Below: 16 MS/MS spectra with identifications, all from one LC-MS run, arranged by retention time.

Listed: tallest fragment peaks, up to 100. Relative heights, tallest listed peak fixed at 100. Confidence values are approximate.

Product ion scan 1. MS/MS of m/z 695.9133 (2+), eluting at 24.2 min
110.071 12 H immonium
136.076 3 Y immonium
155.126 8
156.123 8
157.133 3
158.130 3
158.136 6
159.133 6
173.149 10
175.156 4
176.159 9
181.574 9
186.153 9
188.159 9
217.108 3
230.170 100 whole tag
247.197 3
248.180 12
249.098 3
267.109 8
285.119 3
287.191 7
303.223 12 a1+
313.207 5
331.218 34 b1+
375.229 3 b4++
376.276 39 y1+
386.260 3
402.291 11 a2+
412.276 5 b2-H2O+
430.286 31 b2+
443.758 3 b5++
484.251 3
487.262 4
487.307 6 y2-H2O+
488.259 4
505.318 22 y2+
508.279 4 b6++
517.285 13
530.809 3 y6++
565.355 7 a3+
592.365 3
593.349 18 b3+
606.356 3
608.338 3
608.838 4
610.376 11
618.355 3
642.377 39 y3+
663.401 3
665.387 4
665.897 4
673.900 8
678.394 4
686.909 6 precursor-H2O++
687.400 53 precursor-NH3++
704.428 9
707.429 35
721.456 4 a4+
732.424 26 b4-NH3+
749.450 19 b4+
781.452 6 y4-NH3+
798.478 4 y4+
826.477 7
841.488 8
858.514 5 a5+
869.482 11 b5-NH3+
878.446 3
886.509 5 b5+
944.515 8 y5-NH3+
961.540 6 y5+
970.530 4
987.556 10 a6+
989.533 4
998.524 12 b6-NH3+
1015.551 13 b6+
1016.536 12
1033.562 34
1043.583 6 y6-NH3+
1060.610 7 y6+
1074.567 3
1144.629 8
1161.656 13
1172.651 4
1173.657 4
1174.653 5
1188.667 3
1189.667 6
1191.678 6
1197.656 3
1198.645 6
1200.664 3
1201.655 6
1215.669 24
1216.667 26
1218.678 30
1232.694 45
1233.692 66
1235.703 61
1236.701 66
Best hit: (+229.16)-TVYRHEK(+229.16)
Assignment confidence: near certain

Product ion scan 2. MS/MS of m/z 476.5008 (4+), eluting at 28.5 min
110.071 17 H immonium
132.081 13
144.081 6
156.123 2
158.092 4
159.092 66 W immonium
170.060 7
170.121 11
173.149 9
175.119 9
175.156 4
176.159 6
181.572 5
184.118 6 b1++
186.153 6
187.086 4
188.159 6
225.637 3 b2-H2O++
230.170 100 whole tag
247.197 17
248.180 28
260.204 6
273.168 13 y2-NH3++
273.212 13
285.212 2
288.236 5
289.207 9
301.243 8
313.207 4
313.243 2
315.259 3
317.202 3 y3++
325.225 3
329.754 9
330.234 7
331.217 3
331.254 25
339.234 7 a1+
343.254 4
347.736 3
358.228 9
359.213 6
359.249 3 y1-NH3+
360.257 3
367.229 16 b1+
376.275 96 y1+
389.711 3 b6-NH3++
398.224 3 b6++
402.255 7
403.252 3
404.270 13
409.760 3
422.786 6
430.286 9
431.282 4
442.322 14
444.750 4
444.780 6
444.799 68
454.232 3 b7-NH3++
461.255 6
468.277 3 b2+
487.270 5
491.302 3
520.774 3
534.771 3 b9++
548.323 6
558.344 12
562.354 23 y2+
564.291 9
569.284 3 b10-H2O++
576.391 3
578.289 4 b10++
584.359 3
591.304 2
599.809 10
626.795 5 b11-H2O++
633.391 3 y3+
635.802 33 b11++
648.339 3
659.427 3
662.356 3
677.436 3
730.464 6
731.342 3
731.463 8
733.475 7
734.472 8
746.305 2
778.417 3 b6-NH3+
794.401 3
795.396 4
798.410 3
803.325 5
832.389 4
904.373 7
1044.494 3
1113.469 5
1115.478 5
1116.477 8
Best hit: (+229.16)-HTGGGRESGSDAWK(+229.16)
Assignment confidence: near certain

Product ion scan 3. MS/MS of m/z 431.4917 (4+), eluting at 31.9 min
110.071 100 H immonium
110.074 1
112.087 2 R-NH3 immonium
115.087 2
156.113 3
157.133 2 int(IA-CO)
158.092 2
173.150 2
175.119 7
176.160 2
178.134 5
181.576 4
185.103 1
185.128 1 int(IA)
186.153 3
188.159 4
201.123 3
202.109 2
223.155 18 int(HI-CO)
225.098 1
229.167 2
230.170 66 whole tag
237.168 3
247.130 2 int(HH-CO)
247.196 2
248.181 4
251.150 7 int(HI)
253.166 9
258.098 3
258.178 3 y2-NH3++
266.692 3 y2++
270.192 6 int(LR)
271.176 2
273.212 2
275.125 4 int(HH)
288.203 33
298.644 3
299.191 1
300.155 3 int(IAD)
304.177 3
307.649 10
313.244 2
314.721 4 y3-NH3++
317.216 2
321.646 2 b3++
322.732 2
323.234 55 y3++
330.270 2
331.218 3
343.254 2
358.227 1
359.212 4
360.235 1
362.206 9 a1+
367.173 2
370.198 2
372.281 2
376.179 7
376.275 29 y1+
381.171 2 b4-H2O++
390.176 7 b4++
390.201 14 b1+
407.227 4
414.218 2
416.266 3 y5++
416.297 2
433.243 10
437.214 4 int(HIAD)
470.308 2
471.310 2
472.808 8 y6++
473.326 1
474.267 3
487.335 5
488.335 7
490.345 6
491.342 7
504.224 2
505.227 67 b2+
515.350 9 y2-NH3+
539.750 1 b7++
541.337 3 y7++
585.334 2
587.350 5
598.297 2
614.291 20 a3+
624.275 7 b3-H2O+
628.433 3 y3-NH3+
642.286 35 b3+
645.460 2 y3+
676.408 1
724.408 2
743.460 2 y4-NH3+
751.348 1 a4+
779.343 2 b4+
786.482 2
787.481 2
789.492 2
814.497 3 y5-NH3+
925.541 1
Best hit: (+229.16)-C(+57.02)DHHIADLRK(+229.16)
Assignment confidence: near certain

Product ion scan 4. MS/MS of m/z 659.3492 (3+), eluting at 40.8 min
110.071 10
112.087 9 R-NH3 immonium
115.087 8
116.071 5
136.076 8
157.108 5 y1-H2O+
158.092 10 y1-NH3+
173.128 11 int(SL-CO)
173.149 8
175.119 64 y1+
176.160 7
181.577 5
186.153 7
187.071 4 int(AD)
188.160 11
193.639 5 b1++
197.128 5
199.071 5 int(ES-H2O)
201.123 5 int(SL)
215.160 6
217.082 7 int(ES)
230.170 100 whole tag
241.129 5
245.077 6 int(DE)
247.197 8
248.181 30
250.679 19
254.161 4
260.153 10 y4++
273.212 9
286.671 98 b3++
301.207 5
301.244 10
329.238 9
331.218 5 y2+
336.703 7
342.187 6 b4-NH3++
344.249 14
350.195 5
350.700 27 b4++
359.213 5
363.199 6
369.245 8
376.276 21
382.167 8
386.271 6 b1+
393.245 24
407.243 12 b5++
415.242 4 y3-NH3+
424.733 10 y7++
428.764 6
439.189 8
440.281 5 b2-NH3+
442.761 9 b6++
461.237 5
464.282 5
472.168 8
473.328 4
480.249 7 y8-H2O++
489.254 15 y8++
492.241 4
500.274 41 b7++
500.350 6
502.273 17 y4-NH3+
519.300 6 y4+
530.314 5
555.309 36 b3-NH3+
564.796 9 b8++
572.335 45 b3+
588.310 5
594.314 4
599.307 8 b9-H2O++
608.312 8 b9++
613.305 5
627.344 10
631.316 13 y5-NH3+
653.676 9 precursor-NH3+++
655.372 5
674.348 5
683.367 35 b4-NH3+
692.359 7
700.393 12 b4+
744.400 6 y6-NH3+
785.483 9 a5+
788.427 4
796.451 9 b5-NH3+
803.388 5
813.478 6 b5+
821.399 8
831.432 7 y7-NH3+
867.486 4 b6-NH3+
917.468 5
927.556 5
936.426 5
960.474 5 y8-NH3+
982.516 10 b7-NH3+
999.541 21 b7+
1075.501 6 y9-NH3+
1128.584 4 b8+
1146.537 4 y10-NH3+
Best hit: (+229.16)-RADQLADESLESTRR
Assignment confidence: near certain

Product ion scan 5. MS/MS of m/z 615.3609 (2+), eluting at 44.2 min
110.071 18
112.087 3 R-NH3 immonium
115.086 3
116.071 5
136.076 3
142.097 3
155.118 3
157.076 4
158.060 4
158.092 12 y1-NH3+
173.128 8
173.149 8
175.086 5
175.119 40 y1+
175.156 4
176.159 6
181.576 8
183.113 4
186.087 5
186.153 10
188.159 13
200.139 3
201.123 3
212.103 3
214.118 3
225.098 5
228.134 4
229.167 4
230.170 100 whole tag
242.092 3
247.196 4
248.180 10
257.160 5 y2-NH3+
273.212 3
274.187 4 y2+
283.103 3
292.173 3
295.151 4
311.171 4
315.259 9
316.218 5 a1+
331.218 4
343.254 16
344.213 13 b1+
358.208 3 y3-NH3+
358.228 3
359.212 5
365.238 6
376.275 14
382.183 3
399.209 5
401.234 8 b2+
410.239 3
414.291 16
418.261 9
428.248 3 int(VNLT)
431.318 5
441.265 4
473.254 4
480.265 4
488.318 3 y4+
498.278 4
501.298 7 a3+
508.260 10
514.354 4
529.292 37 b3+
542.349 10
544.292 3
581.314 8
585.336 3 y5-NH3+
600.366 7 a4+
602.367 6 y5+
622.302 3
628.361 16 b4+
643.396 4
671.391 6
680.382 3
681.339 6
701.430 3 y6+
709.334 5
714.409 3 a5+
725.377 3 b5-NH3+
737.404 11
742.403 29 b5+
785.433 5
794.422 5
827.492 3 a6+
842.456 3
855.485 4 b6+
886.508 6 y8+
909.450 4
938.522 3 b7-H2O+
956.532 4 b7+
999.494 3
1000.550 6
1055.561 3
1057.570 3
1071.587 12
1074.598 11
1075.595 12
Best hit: (+229.16)-NGQVNLTVR
Assignment confidence: near certain

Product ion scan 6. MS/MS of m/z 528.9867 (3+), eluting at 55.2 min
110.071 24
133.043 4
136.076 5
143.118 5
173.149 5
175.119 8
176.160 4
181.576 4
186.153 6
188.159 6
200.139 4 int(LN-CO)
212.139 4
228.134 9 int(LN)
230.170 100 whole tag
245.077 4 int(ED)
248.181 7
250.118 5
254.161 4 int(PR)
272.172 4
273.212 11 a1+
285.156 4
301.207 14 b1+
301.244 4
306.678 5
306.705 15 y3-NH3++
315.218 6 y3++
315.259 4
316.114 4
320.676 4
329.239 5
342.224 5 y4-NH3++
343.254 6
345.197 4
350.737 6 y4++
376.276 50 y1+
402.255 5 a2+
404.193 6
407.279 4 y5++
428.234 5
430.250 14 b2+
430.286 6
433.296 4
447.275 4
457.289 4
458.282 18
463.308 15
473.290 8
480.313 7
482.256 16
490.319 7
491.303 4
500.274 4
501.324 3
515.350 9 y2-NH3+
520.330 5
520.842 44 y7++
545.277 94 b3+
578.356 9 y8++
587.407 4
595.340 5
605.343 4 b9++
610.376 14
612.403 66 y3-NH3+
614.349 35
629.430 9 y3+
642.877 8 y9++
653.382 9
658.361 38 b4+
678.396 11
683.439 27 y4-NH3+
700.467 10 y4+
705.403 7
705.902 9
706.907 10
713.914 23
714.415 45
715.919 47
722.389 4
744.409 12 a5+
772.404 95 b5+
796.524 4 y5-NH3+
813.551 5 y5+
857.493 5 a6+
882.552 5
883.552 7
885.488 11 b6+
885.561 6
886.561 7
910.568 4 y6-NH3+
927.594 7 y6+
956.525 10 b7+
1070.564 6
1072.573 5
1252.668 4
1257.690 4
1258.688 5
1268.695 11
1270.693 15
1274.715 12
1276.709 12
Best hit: (+229.16)-AEDLNIAPRK(+229.16)
Assignment confidence: near certain

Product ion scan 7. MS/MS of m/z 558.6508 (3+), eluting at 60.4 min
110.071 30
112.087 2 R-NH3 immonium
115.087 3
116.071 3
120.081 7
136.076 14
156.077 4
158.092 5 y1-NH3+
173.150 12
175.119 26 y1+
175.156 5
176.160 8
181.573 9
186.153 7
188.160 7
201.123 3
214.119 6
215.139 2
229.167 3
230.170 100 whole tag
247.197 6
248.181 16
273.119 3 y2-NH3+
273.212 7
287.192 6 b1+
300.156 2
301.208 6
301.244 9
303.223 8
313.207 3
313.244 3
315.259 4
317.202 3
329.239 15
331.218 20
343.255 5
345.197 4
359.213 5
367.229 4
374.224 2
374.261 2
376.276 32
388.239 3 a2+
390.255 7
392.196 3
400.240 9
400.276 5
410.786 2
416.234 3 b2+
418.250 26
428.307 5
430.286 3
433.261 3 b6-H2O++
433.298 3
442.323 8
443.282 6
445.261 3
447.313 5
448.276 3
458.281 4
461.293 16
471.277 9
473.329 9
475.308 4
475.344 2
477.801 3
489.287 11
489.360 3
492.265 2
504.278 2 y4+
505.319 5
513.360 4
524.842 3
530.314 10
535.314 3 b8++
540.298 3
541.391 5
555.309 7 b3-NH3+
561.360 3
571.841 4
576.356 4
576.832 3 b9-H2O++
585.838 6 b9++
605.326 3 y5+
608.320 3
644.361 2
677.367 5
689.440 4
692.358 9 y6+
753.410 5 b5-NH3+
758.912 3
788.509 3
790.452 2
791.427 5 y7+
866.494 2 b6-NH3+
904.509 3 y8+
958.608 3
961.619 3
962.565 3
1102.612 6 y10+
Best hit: (+229.16)-GERPTLVSTLTDR
Assignment confidence: very likely

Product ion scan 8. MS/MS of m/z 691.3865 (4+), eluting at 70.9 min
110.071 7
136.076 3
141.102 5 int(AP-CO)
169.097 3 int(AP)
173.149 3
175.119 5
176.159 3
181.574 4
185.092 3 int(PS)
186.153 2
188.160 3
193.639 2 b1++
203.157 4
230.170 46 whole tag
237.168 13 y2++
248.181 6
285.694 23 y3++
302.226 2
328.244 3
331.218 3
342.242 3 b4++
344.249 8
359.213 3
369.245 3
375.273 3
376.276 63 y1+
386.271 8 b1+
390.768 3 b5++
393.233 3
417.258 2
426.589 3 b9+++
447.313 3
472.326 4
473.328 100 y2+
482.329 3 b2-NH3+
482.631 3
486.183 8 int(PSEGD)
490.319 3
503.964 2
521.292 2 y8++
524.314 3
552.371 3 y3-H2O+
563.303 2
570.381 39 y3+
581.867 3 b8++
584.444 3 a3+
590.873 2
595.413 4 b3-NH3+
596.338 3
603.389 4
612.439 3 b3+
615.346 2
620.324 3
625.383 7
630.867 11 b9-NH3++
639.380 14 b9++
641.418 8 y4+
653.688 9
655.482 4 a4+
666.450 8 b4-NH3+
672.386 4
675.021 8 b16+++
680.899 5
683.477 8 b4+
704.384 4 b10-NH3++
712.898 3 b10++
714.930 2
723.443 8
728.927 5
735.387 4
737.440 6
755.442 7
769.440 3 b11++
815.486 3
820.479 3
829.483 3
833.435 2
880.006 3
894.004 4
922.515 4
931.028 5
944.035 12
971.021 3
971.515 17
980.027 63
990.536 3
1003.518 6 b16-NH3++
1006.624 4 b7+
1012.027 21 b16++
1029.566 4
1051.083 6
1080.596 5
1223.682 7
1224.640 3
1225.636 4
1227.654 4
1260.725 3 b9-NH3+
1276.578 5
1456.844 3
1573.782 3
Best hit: (+229.16)-RIIAPPERDM(+15.99)LPSEGDVAPPK(+229.16)
Assignment confidence: near certain

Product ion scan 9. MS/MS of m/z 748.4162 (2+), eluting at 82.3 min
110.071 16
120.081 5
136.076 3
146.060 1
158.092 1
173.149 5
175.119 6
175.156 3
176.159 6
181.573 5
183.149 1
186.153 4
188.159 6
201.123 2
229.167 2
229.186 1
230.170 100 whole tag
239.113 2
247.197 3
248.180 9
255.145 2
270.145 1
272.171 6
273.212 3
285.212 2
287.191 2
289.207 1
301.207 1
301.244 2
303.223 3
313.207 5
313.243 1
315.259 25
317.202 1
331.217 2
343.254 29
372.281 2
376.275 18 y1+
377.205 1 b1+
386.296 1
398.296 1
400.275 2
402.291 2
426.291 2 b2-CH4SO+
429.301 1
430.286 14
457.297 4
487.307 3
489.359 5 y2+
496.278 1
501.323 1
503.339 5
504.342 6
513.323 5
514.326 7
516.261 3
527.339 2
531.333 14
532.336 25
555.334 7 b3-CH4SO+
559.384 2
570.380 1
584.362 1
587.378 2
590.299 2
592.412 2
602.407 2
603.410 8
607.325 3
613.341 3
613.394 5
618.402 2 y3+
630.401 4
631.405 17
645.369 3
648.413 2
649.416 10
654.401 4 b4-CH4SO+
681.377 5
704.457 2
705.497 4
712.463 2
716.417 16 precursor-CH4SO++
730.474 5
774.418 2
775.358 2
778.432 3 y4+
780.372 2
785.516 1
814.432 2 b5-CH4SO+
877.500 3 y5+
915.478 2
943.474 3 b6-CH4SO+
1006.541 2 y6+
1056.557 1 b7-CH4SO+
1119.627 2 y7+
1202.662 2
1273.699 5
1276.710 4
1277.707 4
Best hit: (+229.16)-M(+15.99)LEVC(+57.02)ELK(+229.16)
Assignment confidence: very likely

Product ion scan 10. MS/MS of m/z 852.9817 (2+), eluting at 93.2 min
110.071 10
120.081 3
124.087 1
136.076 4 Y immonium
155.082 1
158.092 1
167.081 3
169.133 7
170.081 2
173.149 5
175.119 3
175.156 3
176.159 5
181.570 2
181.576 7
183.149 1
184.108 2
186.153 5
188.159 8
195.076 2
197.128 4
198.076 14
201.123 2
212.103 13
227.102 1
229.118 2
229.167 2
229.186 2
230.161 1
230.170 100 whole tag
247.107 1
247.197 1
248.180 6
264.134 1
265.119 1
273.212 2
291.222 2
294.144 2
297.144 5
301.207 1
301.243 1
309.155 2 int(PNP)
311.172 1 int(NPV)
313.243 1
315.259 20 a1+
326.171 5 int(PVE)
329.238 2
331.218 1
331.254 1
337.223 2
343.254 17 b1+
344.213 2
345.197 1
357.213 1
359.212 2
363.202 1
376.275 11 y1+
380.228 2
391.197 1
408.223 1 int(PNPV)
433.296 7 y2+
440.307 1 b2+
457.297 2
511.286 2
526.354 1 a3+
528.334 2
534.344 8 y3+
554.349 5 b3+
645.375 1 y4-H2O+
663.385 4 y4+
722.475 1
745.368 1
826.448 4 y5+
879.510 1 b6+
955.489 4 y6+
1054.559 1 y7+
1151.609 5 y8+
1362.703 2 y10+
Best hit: (+229.16)-LPNPVEYETGK(+229.16)
Assignment confidence: near certain

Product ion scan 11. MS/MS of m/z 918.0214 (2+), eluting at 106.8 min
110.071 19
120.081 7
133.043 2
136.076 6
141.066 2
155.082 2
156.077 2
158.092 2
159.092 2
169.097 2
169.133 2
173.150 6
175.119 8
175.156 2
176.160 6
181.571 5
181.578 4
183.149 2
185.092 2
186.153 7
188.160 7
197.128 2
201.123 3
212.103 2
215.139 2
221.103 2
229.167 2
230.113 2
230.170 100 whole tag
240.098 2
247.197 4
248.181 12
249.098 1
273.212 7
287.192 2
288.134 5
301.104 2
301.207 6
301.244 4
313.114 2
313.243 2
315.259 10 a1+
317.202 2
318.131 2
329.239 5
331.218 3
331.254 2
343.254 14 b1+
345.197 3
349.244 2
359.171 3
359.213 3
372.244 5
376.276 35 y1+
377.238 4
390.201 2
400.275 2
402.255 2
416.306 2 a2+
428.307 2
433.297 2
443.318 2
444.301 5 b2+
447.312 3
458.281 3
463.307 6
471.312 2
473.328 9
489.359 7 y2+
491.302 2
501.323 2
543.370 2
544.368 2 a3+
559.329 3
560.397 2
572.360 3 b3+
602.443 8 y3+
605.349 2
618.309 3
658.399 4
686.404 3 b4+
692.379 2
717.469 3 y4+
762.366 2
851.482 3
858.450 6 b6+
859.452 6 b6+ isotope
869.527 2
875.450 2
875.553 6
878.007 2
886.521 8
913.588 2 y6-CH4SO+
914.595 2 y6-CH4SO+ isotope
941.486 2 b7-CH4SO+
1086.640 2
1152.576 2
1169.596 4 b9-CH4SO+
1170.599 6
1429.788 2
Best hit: (+229.16)-LTQNGDM(+15.99)LDLLK(+229.16)
Assignment confidence: near certain

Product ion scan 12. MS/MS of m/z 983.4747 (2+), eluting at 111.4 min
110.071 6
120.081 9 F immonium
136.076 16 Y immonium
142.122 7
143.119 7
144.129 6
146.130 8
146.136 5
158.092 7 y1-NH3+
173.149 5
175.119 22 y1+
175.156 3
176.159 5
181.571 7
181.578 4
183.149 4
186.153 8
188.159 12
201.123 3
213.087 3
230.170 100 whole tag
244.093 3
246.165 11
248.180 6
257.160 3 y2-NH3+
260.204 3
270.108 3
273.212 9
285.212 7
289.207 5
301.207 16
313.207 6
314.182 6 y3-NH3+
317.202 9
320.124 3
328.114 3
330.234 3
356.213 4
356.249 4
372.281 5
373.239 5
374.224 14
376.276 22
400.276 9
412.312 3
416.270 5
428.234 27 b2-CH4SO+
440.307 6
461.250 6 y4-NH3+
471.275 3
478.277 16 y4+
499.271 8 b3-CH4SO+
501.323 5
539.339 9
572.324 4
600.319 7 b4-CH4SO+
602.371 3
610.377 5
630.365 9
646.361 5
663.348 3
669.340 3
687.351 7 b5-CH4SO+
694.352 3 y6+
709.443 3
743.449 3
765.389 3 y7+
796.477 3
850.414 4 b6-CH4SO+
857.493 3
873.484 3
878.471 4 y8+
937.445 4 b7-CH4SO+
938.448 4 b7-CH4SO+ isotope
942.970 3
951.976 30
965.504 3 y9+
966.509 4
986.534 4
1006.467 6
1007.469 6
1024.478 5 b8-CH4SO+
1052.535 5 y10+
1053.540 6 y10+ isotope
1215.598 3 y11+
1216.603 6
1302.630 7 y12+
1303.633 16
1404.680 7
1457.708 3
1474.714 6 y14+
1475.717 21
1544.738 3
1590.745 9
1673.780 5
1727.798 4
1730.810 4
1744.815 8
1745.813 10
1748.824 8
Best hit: (+229.16)-M(+15.99)DATSYSSIASEFGVR
Assignment confidence: near certain

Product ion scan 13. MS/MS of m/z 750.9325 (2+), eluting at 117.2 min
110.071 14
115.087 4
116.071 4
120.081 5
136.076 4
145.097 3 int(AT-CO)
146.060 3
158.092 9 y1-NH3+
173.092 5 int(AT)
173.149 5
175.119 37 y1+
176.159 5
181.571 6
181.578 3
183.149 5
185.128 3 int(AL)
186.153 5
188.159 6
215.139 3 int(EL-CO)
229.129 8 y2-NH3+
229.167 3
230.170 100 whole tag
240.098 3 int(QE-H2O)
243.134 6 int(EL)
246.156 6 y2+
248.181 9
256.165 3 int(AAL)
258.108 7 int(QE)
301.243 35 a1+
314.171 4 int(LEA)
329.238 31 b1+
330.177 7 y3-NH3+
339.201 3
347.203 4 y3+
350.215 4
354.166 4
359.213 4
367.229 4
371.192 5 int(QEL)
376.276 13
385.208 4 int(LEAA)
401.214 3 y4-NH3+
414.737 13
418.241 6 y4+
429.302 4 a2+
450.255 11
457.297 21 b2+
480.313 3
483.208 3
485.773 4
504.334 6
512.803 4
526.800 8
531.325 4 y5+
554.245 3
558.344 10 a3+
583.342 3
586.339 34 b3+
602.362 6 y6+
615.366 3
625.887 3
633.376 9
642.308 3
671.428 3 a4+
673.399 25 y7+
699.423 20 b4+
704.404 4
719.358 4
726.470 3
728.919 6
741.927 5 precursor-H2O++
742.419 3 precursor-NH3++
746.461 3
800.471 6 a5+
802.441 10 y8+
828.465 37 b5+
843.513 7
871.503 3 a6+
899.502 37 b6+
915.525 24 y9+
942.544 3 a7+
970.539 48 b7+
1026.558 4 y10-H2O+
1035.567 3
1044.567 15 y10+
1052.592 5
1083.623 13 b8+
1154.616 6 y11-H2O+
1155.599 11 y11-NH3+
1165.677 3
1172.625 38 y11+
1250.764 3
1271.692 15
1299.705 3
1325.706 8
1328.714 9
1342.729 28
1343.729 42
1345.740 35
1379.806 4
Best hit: (+229.16)-VQELEAALATAR
Assignment confidence: near certain

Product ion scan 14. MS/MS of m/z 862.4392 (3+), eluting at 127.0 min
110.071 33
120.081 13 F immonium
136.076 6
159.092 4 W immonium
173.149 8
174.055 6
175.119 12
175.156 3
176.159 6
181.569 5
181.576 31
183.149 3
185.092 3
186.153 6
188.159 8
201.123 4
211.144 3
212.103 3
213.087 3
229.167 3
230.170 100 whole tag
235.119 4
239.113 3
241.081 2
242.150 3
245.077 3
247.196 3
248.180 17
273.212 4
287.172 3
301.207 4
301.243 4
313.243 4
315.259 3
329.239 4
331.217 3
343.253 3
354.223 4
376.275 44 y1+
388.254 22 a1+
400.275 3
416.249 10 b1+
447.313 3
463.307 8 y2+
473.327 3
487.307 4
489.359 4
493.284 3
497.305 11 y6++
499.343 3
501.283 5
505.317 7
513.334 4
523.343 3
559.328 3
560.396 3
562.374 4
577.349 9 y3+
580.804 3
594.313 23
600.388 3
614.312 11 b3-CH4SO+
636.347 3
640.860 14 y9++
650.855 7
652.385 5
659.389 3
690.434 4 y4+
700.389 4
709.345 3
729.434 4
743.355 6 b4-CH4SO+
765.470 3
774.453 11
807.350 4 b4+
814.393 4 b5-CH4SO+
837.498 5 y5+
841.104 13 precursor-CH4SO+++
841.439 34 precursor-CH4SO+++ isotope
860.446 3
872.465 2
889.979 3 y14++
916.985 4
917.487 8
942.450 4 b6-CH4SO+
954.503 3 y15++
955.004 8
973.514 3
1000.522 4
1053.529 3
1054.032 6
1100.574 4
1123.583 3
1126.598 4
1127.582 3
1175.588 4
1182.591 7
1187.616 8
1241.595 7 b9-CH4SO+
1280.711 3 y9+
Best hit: (+229.16)-WM(+15.99)DEAQALDTADRFINSK(+229.16)
Assignment confidence: near certain

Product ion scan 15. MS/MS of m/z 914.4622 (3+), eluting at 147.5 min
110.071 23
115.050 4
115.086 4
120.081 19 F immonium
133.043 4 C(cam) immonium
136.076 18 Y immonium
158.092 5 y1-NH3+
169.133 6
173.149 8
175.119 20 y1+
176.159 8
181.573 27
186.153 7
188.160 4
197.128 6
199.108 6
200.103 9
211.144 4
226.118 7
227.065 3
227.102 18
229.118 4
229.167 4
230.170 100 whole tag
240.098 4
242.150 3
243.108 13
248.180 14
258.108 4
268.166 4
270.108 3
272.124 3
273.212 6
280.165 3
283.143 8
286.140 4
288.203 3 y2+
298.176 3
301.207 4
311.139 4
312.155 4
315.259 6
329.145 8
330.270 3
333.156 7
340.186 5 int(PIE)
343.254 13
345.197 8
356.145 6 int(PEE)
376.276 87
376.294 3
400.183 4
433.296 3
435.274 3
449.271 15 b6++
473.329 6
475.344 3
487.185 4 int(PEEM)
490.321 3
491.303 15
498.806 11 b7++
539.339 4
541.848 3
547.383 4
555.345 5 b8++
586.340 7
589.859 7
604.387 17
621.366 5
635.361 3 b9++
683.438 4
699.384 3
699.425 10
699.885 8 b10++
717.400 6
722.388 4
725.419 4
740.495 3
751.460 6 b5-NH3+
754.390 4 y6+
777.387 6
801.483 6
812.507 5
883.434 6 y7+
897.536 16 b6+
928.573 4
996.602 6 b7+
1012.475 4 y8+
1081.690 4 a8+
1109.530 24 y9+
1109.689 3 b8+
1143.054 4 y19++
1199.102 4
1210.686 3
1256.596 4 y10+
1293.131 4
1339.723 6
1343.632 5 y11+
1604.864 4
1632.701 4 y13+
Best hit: (+229.16)-RATPIEVLC(+57.02)ESFPEEMATYLR
Assignment confidence: near certain

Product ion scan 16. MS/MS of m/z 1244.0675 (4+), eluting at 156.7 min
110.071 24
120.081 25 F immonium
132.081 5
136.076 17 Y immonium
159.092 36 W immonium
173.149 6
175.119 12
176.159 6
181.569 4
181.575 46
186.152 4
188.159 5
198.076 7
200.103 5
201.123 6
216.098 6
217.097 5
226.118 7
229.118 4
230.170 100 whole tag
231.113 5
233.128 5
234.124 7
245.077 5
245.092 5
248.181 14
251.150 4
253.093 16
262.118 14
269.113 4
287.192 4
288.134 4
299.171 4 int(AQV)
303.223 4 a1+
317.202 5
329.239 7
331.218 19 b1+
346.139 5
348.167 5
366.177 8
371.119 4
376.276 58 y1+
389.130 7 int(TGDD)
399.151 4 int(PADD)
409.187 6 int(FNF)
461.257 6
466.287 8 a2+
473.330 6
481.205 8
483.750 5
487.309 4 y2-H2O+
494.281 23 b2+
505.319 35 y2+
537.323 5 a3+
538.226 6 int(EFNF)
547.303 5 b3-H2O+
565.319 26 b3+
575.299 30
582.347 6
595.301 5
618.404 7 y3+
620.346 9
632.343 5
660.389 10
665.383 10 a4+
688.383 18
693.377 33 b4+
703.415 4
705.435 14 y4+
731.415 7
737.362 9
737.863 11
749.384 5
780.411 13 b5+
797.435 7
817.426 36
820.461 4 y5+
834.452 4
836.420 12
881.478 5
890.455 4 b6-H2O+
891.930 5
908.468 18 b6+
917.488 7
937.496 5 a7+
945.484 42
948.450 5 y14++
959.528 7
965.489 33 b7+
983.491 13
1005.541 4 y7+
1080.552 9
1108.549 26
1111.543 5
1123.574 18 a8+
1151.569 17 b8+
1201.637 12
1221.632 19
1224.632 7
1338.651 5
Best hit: (+229.16)-TYAQSQGWWTGDDEFNFAQVFSPADDRLDC(+57.02)C(+57.02)AGQDSLEK(+229.16)
Assignment confidence: very likely
Probably mixed in: (+229.16)-SGSNIEQYIHDLDTNSFELDLQFSEDEK(+229.16), 3+, precursor 1244.60. Ions: b3+ 461.257, b4+ 575.299, y3+ 620.346, b5+ 688.383, y4+ 749.384, b6+ 817.426, y5+ 836.420, b7+ 945.484, y6+ 983.491, b8+ 1108.549, y7+ 1111.543, b9+ 1221.632, y8+ 1224.632

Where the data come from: Taxon: Mus musculus. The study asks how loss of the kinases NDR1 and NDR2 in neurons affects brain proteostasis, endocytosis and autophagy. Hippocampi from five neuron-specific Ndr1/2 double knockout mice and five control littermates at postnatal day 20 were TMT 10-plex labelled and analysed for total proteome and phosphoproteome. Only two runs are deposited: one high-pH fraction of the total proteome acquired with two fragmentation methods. Hippocampus lysis, trypsin digestion, TMT 10-plex labelling, pooling, C18 cleanup, sequential TiO2/Fe-NTA phosphoenrichment (flow-through for total proteome), high-pH reversed-phase fractionation; DDA on Orbitrap Eclipse with HCD MS2 or SPS MS3. Conditions of this sample: strain: C57BL/6J background; material: hippocampus; time: postnatal day 20; extract: total proteome (phospho-enrichment flow-through), high-pH reversed-phase fraction; tmt mix: 5 control and 5 Ndr1/2 double knockout hippocampi; fraction: high-pH fraction 4. The protease used was trypsin. Acquired on Orbitrap Eclipse with HCD.